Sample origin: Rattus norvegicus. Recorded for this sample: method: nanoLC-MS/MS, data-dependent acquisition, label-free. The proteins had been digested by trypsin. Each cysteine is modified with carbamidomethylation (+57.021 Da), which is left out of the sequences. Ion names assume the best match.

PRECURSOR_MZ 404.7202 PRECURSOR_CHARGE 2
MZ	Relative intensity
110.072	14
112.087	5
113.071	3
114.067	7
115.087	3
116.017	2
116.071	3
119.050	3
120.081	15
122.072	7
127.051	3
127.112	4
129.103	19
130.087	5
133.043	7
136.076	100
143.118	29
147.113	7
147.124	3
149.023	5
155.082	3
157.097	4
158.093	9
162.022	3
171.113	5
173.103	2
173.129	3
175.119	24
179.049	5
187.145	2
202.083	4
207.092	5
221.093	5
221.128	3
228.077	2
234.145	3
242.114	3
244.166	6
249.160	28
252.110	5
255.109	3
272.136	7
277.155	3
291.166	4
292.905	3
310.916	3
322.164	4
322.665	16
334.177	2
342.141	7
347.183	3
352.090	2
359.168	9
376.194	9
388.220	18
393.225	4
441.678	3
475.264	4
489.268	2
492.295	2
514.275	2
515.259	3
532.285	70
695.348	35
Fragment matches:
* 175.12 = y1
* 376.19 = y3
* 475.26 = y4
* 532.29 = y5
* 695.35 = y6
* 277.16 = b2
* 334.18 = b3
* 158.09 = y1-NH3
* 272.14 = y2-NH3
* 359.17 = y3-NH3
* 514.28 = y5-H2O
* 515.26 = y5-NH3
* 249.16 = a2
* 129.10 = int GV-CO
* 157.10 = int GV
* 202.08 = int SN
* 221.09 = int YG
* 112.09 = immonium R-NH3
* 136.08 = immonium Y
Best hit: IYGVSNR
Confidence: confident, 98%
Monoisotopic mass: 807.4239 Da
Matched intensity: 58%
Protein's organism: Rattus norvegicus
Specificity: one end was not made by the enzyme
Stretches of unproven order: S5-N6